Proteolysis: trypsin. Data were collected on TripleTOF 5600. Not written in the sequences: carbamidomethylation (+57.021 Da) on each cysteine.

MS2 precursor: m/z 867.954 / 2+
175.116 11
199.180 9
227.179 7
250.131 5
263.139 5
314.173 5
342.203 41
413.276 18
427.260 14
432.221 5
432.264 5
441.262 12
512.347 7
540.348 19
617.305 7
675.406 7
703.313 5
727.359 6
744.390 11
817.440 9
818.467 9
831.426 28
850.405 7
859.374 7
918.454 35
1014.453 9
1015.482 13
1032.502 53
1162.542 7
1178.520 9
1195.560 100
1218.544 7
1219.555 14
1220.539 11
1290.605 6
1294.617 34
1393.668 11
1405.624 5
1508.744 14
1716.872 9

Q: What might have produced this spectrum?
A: LLDVVYNSSNNELVR (prob. 99%)

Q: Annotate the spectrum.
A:
mz,ion
175.116,y1 +R
744.390,y6
831.426,y7 +S
918.454,y8 +S
1032.502,y9 +N
1195.560,y10 +Y
1294.617,y11 +V
1508.744,y13 +DV
227.179,b2 +LL
342.203,b3 +D
441.262,b4 +V
540.348,b5 +V
817.440,b7 +YN
727.359,y6-17
1015.482,y9-17
1178.520,y10-17
199.180,a2
413.276,a4
263.139,int. VY